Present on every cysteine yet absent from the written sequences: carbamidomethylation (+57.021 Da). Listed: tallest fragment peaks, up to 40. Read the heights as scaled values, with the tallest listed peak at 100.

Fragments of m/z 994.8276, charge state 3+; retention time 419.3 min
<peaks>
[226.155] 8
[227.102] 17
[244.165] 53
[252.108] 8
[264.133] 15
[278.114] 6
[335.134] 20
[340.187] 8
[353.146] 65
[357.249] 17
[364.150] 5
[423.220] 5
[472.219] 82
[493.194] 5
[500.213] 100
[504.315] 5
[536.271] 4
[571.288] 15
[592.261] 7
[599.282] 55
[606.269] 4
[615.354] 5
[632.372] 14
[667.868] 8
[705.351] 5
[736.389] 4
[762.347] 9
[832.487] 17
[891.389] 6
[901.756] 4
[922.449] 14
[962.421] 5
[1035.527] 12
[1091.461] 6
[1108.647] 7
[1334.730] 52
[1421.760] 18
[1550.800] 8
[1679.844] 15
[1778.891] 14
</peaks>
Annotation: b5 = 500.213, a5 = 472.219, b4 = 353.146, b6 = 599.282, y2 = 244.165, y11 = 1334.730, b4-18 = 335.134, y12 = 1421.760, internal PE = 227.102, y7 = 832.487, y3 = 357.249, a6 = 571.288, y14 = 1679.844, y15 = 1778.891, y5 = 632.372, b7 = 762.347, y11(2+) = 667.868, y13 = 1550.800, y2-18 = 226.155, internal PEL = 340.187, y9 = 1108.647, b10 = 1091.461, b8 = 891.389, b3-18 = 278.114, b9 = 962.421, y4 = 504.315, y5-17 = 615.354, internal YEAE = 493.194, internal YEA = 364.150
Leading candidate: (-17.03)-QPSGFVYEAEIVEESPELYTVQFLPK
Confidence: 99%
Modified residues: cyclisation to pyroglutamate on the N-terminus | Monoisotopic mass: 2981.4586 Da | Precursor mass error: +0.8 ppm | Intensity explained: 88% | Cleavages seen: 18 of 25 | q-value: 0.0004 | Protein match: Calponin-homology (CH) domain-containing protein (TRIADDRAFT_62084, B3SCS9) | Protein positions: 3404-3429 | Observed mass: 2981.461 Da | Stretches of unproven order: Q1-G4, P16-E17, L18-Y19, T20-V21, P25-K26

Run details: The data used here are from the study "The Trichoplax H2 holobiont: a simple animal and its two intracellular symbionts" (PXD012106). This sample is of Trichoplax sp. H2 origin. The protease used was trypsin. Instrument and fragmentation method: Q Exactive, HCD.